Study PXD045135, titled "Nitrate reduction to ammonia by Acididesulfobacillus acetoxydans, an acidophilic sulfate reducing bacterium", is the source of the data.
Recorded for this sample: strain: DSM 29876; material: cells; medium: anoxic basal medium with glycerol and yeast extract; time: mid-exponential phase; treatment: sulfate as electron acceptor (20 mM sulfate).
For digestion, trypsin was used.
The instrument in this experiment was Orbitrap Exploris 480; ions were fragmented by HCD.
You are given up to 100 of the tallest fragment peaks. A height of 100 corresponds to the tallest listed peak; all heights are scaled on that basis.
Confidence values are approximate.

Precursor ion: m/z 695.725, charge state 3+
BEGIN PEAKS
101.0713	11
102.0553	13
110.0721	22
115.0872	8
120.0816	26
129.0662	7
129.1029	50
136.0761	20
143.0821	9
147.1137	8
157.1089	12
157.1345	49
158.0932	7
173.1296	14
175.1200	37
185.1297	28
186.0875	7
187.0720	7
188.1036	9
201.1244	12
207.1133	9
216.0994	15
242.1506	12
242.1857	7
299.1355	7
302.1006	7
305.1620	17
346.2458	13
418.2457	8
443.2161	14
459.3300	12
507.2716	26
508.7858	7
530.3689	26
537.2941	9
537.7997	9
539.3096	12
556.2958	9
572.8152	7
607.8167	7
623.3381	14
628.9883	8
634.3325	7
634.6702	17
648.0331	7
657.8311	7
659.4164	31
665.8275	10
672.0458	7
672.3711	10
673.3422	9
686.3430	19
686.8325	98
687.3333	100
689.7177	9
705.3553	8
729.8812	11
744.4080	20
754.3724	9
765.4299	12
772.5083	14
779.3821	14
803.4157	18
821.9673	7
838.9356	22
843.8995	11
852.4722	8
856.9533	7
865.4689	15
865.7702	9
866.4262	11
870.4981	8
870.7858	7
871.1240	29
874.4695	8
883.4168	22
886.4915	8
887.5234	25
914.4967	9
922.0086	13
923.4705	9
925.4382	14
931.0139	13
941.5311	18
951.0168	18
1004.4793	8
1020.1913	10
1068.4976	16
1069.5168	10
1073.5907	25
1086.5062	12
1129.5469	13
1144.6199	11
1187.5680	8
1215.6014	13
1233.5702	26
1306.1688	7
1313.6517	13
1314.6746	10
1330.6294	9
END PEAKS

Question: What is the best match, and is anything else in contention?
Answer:
1) ALEELKSVAAGEDLEAIKAK, probability 99%

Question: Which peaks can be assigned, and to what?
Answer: 147.1137 -> y1, 346.2458 -> y3, 459.3300 -> y4, 530.3689 -> y5, 659.4164 -> y6, 887.5234 -> y8, 508.7858 -> y9^2, 1073.5907 -> y10, 537.2941 -> y10^2, 1144.6199 -> y11, 572.8152 -> y11^2, 765.4299 -> y15^2, 821.9673 -> y16^2, 886.4915 -> y17^2, 951.0168 -> y18^2, 672.0458 -> y19^3, 185.1297 -> b2, 443.2161 -> b4, 556.2958 -> b5, 870.4981 -> b8, 941.5311 -> b9, 1313.6517 -> b13, 129.1029 -> y1-18, 201.1244 -> y2-17, 852.4722 -> b8-18, 705.3553 -> b14-17^2, 157.1345 -> a2, 689.7177 -> parent-18^3, 242.1506 -> int. VAA, 302.1006 -> int. GED, 102.0553 -> imm(E), 537.7997 -> y10^2+i
Likely also present: RFYGVMEGQFR, charge 2, m/z 695.34; its peaks: 175.1200 -> y1, 507.2716 -> y4, 754.3724 -> b6, 866.4262 -> y7, 883.4168 -> b7, 1068.4976 -> b9, 1086.5062 -> y9, 1233.5702 -> y10